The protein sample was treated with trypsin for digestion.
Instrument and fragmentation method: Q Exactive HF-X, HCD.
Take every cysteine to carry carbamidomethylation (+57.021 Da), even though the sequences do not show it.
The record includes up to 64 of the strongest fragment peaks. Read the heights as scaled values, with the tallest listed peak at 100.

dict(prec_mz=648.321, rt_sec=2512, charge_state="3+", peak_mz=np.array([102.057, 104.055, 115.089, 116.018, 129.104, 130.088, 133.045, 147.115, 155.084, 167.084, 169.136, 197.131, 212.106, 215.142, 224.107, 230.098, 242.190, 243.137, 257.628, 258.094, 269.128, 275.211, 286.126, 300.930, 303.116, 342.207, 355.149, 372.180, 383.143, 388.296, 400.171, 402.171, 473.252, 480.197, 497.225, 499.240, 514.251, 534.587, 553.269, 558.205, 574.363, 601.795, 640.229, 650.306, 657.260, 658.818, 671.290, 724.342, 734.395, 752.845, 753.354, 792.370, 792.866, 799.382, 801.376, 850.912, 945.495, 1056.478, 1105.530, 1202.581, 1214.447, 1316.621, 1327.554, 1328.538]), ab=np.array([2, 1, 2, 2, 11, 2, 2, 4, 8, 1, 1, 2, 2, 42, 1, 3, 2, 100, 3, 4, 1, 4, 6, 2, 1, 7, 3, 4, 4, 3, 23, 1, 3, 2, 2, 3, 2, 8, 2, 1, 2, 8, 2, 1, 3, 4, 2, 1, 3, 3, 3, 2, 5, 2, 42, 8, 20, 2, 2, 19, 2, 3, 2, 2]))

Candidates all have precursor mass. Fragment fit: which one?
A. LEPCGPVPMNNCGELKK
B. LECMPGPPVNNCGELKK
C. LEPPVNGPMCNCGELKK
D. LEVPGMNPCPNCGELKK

D

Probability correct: 0.99
Peak identities: 102.057 is imm. E; 104.055 is imm. M; 129.104 is y1-H2O; 130.088 is y1-NH3; 133.045 is imm. C(cam); 147.115 is y1; 155.084 is int(PG); 169.136 is int(VP-CO); 197.131 is int(VP); 212.106 is int(NP); 215.142 is a2; 230.098 is int(PC-CO); 242.190 is int(LK); 243.137 is b2; 258.094 is int(PC); 275.211 is y2; 286.126 is int(PGM); 303.116 is int(GMN); 342.207 is b3; 355.149 is int(PCP); 388.296 is y3; 400.171 is int(PGMN); 473.252 is y8++; 497.225 is int(PGMNP); 534.587 is y14+++; 553.269 is y9++; 558.205 is int(PNCGE); 574.363 is y5; 601.795 is y10++; 650.306 is y11-NH3++; 657.260 is int(PGMNPC); 658.818 is y11++; 671.290 is int(PNCGEL); 724.342 is y12++; 734.395 is y6; 752.845 is y13++; 792.370 is y14-H2O++; 792.866 is y14-NH3++; 801.376 is y14++; 850.912 is y15++; 945.495 is y8; 1105.530 is y9; 1202.581 is y10; 1316.621 is y11